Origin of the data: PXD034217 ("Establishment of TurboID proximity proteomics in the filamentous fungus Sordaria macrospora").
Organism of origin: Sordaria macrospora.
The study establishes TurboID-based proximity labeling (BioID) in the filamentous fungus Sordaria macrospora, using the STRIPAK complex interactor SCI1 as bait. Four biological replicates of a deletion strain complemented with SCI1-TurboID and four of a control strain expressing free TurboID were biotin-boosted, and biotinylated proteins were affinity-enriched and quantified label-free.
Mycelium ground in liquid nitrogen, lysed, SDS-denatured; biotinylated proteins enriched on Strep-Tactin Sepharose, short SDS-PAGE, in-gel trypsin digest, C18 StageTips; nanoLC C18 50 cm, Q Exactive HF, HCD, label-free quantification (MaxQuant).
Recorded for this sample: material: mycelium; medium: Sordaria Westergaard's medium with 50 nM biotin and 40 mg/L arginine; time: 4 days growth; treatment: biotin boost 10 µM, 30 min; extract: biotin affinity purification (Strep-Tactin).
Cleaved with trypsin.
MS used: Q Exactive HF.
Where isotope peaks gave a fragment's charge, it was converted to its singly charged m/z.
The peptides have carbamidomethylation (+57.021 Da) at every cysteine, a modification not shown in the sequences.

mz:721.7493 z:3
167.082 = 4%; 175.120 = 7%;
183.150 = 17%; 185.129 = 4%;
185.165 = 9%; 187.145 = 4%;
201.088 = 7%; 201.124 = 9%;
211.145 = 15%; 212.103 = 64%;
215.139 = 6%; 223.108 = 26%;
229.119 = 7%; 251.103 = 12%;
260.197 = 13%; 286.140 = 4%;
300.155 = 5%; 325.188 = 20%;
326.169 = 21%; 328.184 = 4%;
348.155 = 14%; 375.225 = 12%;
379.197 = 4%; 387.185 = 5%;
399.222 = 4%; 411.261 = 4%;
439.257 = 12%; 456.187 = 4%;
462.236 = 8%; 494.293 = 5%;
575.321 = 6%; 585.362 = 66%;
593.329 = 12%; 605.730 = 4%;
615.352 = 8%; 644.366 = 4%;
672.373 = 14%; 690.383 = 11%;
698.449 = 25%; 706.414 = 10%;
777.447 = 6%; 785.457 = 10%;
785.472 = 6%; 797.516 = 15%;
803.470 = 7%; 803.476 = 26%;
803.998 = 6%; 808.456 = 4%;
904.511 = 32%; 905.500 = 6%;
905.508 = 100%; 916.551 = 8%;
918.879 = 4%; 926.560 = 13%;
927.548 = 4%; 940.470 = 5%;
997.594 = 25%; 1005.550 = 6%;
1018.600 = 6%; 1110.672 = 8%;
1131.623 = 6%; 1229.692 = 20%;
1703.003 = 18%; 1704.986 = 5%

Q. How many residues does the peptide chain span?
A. Its length is 20 residues.

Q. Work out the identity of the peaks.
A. 223.11 -> a2; 251.10 -> b2; 260.20 -> y2; 286.14 -> PST internal; 300.16 -> AEV internal; 348.16 -> b3; 375.23 -> y3; 379.20 -> PPPS internal; 399.22 -> PSTI internal; 439.26 -> EVLP internal; 585.36 -> y5; 593.33 -> PPPSTI internal; 698.45 -> y6; 797.52 -> y7; 803.48 -> y15(2+); 926.56 -> y8; 940.47 -> b9; 997.59 -> y9; 1110.67 -> y10; 1703.00 -> y16

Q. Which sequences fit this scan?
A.
- SYPLPPPSTILAEVLPIDLK - near certain, 99%

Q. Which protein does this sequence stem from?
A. Nitrate reductase [NADPH] (SMACR_01692, A0A8S9A6W3), residues 113 to 132.

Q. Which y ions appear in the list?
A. y2, y3, y5, y6, y7, y8, y9, y10, y15 and y16.

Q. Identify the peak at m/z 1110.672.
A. That's y10 at m/z 1110.672, in other words the last 10 residues (LAEVLPIDLK), charge 1+.

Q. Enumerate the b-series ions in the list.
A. b2, b3 and b9.